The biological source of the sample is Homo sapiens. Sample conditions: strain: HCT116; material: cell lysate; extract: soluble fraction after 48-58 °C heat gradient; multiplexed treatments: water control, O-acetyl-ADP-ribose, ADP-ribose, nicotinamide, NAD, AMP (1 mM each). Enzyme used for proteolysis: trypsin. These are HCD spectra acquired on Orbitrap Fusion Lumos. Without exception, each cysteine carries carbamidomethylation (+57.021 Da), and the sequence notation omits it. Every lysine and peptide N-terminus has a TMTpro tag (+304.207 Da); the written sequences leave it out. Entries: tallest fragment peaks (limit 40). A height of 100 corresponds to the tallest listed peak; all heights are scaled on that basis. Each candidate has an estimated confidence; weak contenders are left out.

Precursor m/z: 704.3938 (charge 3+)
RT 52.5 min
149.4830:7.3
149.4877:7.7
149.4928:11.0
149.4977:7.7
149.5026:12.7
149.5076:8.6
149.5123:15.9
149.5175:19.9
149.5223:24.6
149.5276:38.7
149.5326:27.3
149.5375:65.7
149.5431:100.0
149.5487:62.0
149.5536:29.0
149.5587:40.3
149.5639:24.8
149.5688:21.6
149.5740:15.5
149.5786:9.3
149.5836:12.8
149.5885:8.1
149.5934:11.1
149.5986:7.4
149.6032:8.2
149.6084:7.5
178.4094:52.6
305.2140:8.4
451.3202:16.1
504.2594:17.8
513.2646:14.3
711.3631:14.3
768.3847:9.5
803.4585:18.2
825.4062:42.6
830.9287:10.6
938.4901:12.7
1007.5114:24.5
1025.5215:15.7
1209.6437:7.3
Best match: DAGYGGISLAVE[-18.0106]GPSK
Confidence: tentative
Runners-up: DAGYGGISLAVEGPS[-18.0106]K (doubtful)
Same sequence; the site is what is uncertain.
From protein: Filamin-B (FLNB, O75369)
Residues: 2029-2044
Precursor neutral mass: 2110.160 Da
Interpreted peaks under the best match: 825.4062 is b6+, 1007.5114 is b8-H2O+, 803.4585 is y5+, 451.3202 is y1+, 1025.5215 is b8+, 711.3631 is b4+, 938.4901 is b7+, 768.3847 is b5+, 305.2140 is intact tag, 1209.6437 is b10+